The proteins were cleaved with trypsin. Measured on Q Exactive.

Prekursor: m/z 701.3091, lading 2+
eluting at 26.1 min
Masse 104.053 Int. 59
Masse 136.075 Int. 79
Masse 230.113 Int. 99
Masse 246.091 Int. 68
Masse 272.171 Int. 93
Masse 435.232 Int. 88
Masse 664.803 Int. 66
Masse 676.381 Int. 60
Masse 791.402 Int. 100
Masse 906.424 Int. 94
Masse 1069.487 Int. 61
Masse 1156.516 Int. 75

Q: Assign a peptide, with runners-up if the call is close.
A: MNSYDDQLYPR [99%]

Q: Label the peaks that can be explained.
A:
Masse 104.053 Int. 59 imm(M)
Masse 136.075 Int. 79 imm(Y)
Masse 230.113 Int. 99 ?
Masse 246.091 Int. 68 b2
Masse 272.171 Int. 93 y2
Masse 435.232 Int. 88 y3
Masse 664.803 Int. 66 ?
Masse 676.381 Int. 60 y5
Masse 791.402 Int. 100 y6
Masse 906.424 Int. 94 y7
Masse 1069.487 Int. 61 y8
Masse 1156.516 Int. 75 y9

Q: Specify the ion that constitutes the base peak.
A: Peak m/z 791.402 -> y6: the last 6 residues (DQLYPR), charge 1+.

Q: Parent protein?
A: chitinase (AFUA_6G09310, Q4WMN4, Aspergillus fumigatus), residues 185 to 195.

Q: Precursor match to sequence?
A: With a calculated m/z of 701.3088, the error comes to +0.4 ppm.